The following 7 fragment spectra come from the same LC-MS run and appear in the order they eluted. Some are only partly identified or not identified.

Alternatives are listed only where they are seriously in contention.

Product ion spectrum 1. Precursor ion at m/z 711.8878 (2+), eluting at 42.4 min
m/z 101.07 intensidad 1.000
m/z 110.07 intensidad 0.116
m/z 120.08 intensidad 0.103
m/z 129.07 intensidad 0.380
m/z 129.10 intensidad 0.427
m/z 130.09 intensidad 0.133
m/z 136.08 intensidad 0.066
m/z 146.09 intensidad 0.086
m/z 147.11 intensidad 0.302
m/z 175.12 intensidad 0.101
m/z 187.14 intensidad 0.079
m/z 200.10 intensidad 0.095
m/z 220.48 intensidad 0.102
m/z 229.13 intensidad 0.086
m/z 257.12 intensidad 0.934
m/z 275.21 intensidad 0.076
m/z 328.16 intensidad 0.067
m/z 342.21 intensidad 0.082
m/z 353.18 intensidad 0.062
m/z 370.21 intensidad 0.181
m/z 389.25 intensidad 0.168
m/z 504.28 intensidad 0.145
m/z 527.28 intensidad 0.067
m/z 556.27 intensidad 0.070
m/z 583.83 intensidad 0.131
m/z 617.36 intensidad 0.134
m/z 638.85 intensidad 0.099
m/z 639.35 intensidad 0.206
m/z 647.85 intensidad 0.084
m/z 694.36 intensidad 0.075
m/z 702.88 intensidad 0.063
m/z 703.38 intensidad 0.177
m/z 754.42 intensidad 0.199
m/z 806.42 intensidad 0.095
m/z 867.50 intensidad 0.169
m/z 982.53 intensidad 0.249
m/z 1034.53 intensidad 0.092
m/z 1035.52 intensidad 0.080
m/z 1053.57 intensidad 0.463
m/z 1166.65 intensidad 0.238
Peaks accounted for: 147.11 y1, 275.21 y2, 389.25 y3, 504.28 y4, 617.36 y5, 754.42 y6, 867.50 y7, 982.53 y8, 1053.57 y9, 527.28 y9(2+), 1166.65 y10, 583.83 y10(2+), 647.85 y11(2+), 129.07 b2, 257.12 b3, 370.21 b4, 556.27 b6, 806.42 b8, 1034.53 b10, 129.10 y1-H2O, 130.09 y1-NH3, 638.85 y11-H2O(2+), 639.35 y11-NH3(2+), 353.18 b4-NH3, 101.07 a2, 229.13 a3, 342.21 a4, 702.88 p-H2O(2+), 703.38 p-NH3(2+), 200.10 int(AQ), 110.07 immonium H
Candidate: GAQLADLHLDNKK, near certain
Elemental formula: C61H103N19O20 | Precursor mass error: -1.1 ppm | Share of listed intensity explained: 90% | Precursor neutral mass: 1421.761 Da | Cleavage: one end was not made by the enzyme

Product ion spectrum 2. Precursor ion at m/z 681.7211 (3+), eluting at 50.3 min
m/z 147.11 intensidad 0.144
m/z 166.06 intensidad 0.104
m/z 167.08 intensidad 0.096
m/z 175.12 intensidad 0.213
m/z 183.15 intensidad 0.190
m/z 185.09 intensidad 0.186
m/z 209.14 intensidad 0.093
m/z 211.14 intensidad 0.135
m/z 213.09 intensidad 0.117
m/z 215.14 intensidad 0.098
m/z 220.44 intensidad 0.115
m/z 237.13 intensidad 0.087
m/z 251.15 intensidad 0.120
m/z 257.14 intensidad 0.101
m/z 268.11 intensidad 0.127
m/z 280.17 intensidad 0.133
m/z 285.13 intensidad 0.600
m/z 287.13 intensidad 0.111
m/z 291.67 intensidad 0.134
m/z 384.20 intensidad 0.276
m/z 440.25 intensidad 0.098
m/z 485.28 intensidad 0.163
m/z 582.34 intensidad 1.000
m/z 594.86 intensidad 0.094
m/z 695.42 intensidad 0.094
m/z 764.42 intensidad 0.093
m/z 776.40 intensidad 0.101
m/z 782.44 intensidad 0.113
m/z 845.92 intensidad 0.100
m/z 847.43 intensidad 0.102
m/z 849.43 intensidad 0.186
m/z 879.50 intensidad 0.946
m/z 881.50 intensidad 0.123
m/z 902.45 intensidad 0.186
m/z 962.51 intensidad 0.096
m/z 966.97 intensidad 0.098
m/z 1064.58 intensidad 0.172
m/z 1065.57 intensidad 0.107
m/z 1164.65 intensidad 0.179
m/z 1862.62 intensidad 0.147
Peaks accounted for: 175.12 y1, 485.28 y5, 582.34 y6, 291.67 y6(2+), 695.42 y7, 879.50 y9, 1064.58 y11, 285.13 b2, 384.20 b3, 1164.65 b11, 257.14 a2, 167.08 int(PS-H2O), 183.15 int(PI-CO), 185.09 int(PS), 209.14 int(HV-CO), 211.14 int(PI), 237.13 int(HV)
Candidate: FHVGKTPIVGQPSIPGGPVR, very likely
Elemental formula: C94H151N27O24 | Precursor mass error: -0.5 ppm | Share of listed intensity explained: 63% | Precursor neutral mass: 2042.141 Da | Cleavage: one end was not made by the enzyme

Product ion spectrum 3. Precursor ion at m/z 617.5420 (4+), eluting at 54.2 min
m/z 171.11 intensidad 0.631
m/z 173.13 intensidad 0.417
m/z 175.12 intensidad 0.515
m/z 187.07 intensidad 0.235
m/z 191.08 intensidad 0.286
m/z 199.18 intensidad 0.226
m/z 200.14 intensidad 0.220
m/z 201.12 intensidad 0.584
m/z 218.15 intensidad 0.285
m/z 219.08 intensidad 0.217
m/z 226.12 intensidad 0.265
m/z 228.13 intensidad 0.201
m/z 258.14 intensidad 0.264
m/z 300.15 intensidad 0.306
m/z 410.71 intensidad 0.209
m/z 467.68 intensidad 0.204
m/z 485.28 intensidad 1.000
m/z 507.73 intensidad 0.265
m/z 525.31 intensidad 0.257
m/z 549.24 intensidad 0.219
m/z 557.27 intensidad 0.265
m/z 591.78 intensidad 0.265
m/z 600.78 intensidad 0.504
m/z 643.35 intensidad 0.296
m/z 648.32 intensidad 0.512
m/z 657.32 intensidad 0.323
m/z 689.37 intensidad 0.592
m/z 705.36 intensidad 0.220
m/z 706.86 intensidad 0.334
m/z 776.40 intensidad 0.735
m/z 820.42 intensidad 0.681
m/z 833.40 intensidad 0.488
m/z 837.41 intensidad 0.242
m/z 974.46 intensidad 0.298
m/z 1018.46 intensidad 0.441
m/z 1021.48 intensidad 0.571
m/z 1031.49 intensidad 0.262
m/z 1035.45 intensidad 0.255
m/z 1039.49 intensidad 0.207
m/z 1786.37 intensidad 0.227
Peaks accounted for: 525.31 y4, 1039.49 y17(2+), 171.11 b2, 258.14 b3
Candidate: VASMEEM[Oxidation]ATFHTDAYLQHLQK via the M+1 peak, long shot; alternatively VASM[Oxidation]EEMATFHTDAYLQHLQK via the M+1 peak, long shot
The doubt is over which residue is modified.
Precursor neutral mass: 2466.139 Da (M+1 peak)

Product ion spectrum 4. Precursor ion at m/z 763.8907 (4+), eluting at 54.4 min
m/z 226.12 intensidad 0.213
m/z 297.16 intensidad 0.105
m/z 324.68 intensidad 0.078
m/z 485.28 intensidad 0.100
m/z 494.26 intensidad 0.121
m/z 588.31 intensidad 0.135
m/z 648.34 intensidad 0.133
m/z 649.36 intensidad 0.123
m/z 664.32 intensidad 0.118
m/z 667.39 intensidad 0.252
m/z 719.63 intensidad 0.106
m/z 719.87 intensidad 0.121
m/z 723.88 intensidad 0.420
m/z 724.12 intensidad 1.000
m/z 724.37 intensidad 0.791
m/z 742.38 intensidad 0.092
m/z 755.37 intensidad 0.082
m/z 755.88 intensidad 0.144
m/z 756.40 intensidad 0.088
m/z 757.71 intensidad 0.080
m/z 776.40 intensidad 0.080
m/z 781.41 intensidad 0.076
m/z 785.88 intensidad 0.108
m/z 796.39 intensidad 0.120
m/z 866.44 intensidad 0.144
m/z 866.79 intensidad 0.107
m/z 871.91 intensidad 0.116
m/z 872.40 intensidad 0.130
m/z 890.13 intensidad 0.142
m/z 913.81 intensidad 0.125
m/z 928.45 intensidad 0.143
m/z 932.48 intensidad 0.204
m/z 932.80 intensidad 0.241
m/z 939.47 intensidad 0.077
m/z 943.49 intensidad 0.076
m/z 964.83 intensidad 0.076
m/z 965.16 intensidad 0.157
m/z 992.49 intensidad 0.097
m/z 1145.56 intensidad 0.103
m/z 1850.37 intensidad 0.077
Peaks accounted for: 494.26 y4, 943.49 y8, 742.38 y13(2+), 785.88 y14(2+), 871.91 y16(2+), 928.45 y17(2+), 992.49 y18(2+), 932.48 y28(3+), 964.83 y29(3+), 723.88 y29(4+), 755.37 b10, 965.16 y29(3+) iso1
Candidate: SAPGAASAAAALKQLGDSPAEDKSSFKPYSK via the M+2 peak, very likely
Elemental formula: C133H212N36O46 | Share of listed intensity explained: 25% | Precursor neutral mass: 3051.534 Da (M+2 peak)

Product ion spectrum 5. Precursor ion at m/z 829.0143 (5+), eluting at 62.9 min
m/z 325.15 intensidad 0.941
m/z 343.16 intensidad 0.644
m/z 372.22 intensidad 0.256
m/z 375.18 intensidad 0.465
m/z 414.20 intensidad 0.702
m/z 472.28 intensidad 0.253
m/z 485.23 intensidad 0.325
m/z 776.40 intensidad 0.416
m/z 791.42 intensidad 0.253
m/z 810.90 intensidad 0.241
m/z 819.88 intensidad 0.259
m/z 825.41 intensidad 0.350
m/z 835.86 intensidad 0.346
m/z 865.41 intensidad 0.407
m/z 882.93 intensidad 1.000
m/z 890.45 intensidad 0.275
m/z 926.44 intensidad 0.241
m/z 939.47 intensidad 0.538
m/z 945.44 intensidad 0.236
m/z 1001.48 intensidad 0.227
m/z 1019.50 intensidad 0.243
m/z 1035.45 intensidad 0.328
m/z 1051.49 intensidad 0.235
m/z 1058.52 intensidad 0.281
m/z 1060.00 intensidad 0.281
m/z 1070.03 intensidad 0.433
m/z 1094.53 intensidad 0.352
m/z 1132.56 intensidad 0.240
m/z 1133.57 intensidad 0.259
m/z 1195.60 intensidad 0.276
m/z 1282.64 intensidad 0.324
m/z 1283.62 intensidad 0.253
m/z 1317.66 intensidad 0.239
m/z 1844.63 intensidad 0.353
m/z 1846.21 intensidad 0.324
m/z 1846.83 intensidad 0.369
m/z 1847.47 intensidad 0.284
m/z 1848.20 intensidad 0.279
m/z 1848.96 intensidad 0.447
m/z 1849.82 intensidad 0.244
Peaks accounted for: 472.28 y4, 825.41 y14(2+), 882.93 y15(2+), 939.47 y16(2+), 1070.03 y18(2+), 890.45 b8, 1001.48 b18(2+), 1058.52 b19(2+), 1283.62 y22-NH3(2+)
Candidate: HKPELSPTPQNVQTDDTLNFLDTCDLHTEHIKPSLR via the M+1 peak, toss-up
Precursor neutral mass: 4140.035 Da (M+1 peak)

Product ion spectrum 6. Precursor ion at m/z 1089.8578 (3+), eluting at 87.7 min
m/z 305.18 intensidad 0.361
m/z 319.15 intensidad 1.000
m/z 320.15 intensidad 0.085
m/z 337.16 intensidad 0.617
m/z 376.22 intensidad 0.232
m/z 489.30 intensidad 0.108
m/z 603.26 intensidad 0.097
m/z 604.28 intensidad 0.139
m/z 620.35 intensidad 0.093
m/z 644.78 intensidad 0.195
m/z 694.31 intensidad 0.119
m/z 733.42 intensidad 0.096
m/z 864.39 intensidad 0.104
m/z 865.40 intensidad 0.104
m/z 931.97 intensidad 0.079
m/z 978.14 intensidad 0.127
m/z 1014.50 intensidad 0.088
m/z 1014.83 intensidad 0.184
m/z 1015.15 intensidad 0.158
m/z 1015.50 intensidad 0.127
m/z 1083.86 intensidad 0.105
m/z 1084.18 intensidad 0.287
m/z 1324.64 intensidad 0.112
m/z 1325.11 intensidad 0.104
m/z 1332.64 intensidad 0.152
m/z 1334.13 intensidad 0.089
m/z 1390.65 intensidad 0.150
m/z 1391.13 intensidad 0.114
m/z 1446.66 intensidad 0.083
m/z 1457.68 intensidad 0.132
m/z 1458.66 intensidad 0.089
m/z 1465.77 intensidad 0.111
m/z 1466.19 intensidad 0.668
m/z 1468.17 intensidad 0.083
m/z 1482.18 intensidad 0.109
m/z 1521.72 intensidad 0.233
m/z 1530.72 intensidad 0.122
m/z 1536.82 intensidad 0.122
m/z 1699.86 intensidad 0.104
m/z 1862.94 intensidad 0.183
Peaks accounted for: 305.18 y3, 376.22 y4, 489.30 y5, 620.35 y6, 733.42 y7, 1466.19 y27(2+), 337.16 b3, 1324.64 b24(2+), 1446.66 b26(2+), 1482.18 b27(2+), 1014.50 y18-NH3(2+), 1457.68 y27-NH3(2+), 1521.72 y28-NH3(2+), 319.15 b3-H2O, 603.26 b12-H2O(2+), 1083.86 p-H2O(3+), 1084.18 p-NH3(3+)
Candidate: HAQPTCP[Oxidation]GAQLCTVYYASLNFRD[Dehydrated]IMLATGK, long shot
Precursor neutral mass: 3266.552 Da

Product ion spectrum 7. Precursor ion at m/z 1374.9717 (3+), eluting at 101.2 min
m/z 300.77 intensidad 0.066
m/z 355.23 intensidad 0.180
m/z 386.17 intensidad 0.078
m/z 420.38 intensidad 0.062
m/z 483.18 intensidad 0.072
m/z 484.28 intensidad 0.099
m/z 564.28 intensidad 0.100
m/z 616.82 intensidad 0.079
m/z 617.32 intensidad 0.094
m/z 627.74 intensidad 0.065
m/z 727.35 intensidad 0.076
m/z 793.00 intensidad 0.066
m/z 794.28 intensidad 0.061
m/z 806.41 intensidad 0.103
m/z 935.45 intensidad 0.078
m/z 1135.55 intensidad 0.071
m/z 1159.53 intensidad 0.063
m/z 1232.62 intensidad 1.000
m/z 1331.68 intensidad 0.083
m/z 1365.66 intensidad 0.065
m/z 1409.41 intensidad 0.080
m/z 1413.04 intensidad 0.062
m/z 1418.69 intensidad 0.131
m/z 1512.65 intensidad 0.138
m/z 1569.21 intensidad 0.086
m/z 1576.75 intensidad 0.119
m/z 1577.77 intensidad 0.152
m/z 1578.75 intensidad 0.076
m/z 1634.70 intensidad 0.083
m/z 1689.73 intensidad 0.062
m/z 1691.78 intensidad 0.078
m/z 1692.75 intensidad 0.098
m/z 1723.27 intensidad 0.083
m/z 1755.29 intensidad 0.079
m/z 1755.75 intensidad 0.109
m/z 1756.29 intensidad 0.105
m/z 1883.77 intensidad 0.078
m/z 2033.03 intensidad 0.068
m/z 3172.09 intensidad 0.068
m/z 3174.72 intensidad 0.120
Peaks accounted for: 564.28 y4, 806.41 y6, 935.45 y7, 1232.62 y10, 616.82 y10(2+), 1331.68 y11, 1756.29 y30(2+), 355.23 b3, 484.28 b4, 727.35 b6, 386.17 int(QEQ), 617.32 y10(2+) iso1
Candidate: LLQEQDQ[Deamidated]ELCEILCM[Oxidation]PHYDIDSASVPSLEELNQFR, toss-up; alternatively LLQEQDQELCEILCM[Oxidation]PHYDIDSASVPSLEELNQFR via the M+1 peak, toss-up
The 1 Da shift has two readings: isotope or deamidation.
Precursor neutral mass: 4121.893 Da

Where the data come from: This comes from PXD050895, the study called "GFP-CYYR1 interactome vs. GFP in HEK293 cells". The sample was sourced from Homo sapiens. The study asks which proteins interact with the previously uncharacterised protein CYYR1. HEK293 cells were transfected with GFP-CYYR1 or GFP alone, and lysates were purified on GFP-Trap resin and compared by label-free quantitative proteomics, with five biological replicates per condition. Conditions of this sample: strain: HEK293; material: cell lysate; extract: GFP-Trap affinity pull-down. Peptides were generated by digestion with trypsin. Mass spectrometer Q Exactive HF-X, fragmentation HCD.